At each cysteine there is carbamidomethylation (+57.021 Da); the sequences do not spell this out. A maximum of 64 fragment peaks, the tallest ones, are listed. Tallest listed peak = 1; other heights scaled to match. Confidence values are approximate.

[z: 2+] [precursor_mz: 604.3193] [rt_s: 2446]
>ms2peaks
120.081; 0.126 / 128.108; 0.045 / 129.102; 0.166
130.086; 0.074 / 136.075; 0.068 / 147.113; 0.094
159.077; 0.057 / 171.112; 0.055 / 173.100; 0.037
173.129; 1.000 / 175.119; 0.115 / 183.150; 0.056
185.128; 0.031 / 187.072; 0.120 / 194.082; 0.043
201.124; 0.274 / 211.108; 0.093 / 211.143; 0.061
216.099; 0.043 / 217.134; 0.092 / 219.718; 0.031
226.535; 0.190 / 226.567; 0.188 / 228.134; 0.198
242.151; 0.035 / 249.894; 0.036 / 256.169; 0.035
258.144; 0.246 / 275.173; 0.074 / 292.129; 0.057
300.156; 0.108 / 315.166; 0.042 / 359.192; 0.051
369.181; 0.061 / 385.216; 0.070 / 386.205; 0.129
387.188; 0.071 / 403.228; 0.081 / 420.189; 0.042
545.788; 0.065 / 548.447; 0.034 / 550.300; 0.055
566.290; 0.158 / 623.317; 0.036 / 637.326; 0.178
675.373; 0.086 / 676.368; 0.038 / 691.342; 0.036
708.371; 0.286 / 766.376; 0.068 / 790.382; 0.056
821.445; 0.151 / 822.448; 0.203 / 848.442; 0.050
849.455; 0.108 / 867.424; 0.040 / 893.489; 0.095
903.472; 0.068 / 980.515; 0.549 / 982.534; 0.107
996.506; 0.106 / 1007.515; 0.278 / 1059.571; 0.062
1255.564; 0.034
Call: SLGELAAYQQK [99%]
Modifications: none; Calculated mass: 1206.6245 Da; Precursor mass error: -0.3 ppm; Matched intensity: 55%; Backbone bonds with an ion: 9 of 10
Identified fragments: a2 = 173.13, y6 = 708.37, y9 = 1007.52, b2 = 201.12, b3 = 258.14, y5 = 637.33, y1-H2O = 129.10, y4 = 566.29, y7 = 821.45, y3-NH3 = 386.21, GE internal = 187.07, LGE internal = 300.16, y1 = 147.11, y3 = 403.23, y2 = 275.17, y1-NH3 = 130.09, b4 = 387.19, y3-H2O = 385.22, Imm-Y = 136.08, b4-H2O = 369.18, GE-CO internal = 159.08, YQ internal = 292.13, LG internal = 171.11, a4 = 359.19, YQQ internal = 420.19, y6-NH3 = 691.34, LA internal = 185.13
Another precursor seems to contribute: VQSAFSQITAR, 2+, precursor 604.33. Ions: y1 = 175.12, b2 = 228.13, b3 = 315.17, y6 = 675.37, y7 = 822.45, y9 = 980.52

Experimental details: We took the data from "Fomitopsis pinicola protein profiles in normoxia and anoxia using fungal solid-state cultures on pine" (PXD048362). Organism of origin: Fomitopsis pinicola. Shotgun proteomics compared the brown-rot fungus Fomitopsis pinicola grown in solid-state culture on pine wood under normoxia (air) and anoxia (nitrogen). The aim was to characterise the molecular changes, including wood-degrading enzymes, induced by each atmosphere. The sample was digested using trypsin. The instrument used was Orbitrap Exploris 480.